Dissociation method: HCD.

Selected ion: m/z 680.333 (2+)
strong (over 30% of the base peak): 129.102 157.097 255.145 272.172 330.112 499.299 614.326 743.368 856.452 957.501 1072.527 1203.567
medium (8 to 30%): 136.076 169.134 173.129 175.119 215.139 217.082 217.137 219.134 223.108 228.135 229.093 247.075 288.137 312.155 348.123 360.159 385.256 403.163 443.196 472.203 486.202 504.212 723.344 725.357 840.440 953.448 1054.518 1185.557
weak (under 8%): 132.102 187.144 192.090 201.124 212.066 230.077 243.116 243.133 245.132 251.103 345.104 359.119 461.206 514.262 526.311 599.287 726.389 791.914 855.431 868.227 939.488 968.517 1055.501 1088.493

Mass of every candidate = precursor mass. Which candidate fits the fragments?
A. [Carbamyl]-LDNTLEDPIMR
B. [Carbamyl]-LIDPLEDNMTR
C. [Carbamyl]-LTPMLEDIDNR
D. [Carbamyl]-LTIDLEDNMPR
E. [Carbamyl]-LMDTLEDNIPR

E ([Carbamyl]-LMDTLEDNIPR). Matched ions (b and y): 5 for A, 5 for B, 4 for C, 6 for D and 16 for E.

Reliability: 99%
Peaks accounted for: 272.17 [y2], 743.37 [y6], 1072.53 [y9], 499.30 [y4], 957.50 [y8], 856.45 [y7], 129.10 [a1], 157.10 [b1], 614.33 [y5], 1203.57 [y10], 255.15 [y2-NH3], 330.11 [int(MDT-H2O)], 175.12 [y1], 1054.52 [y9-H2O], 486.20 [b4-H2O], 348.12 [int(MDT)], 288.14 [b2], 217.08 [int(DT)], 385.26 [y3], 247.08 [int(MD)], 504.21 [b4], 725.36 [y6-H2O], 228.14 [int(NI)], 472.20 [int(LEDN)], 403.16 [b3], 1185.56 [b10], 215.14 [int(TL)], 1088.49 [b9], 187.14 [int(TL-CO)], 359.12 [int(EDN)], 243.13 [int(LE)], 230.08 [int(DN)], 599.29 [b5-H2O], 461.21 [int(MDTL)], 939.49 [y8-H2O], 1055.50 [y9-NH3]